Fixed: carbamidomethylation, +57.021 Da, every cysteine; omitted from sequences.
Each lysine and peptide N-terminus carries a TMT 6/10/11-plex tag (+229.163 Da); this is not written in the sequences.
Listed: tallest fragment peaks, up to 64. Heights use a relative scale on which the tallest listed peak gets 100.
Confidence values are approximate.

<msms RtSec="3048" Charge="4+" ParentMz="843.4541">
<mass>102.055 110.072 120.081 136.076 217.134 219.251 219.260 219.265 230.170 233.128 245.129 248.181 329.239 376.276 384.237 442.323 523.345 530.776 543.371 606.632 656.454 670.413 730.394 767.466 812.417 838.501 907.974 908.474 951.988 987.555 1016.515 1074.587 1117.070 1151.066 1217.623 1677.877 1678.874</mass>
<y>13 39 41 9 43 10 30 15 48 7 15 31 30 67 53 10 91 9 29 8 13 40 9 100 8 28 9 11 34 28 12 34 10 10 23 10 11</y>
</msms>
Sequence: VLTLSEDSPYETLHSFISNAVAPFFK
Confidence: secure, 99%
Alternatives: n/a
Mass error: -0.9 ppm
Share of listed intensity explained: 80%
Bond coverage: 14 of 25
Protein: Cytoplasmic dynein 1 heavy chain 1 (DYNC1H1, Q14204)
Residues: 137-162
Organism: Homo sapiens
Order taken from the database: S5-D7, P9-L13, S15-A20
What each peak is:
  102.06 imm(E)
  110.07 imm(H)
  120.08 imm(F)
  136.08 imm(Y)
  217.13 internal PF-CO
  230.17 cleaved tag
  245.13 internal PF
  329.24 b1+
  376.28 y1+
  384.24 y4++
  442.32 b2+
  523.35 y2+
  543.37 b3+
  656.45 b4+
  670.41 y3+
  767.47 y4+
  838.50 y5+
  907.97 b14++
  908.47 b14++ iso1
  987.56 b7+
  1074.59 b8+
  1217.62 b20++
  1677.88 b13+
  1678.87 b13+ iso1

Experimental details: Species: Homo sapiens. Digest: trypsin. Ions fragmented via HCD.